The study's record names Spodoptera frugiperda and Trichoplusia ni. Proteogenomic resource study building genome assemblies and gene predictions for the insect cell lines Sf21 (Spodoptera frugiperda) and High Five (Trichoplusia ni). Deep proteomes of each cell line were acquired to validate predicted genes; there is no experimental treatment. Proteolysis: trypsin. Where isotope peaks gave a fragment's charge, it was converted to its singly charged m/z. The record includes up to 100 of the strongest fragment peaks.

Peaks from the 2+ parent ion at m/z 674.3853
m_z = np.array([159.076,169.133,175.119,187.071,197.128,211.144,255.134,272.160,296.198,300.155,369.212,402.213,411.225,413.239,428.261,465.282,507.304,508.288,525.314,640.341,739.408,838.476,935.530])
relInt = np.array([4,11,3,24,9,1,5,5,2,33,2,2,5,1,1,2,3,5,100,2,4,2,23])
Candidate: DALLPVVDPPGVR, very strong
Monoisotopic mass: 1346.7558 Da
Error: +0.2 ppm
Explained intensity: 94%
Backbone bonds with an ion: 9 of 12
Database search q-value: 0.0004
Residues the ladder does not order: D1-A2, P10-V12
Fragment matches:
| m/z | ion |
|---|---|
| 159.076 | a2 |
| 169.133 | internal PV-CO |
| 175.119 | y1 |
| 187.071 | b2 |
| 197.128 | internal PV |
| 211.144 | internal LP |
| 272.160 | a3 |
| 296.198 | internal PVV |
| 300.155 | b3 |
| 411.225 | y8-NH3 2+ |
| 413.239 | b4 |
| 428.261 | y4 |
| 508.288 | y5-NH3 |
| 525.314 | y5 |
| 640.341 | y6 |
| 739.408 | y7 |
| 838.476 | y8 |
| 935.530 | y9 |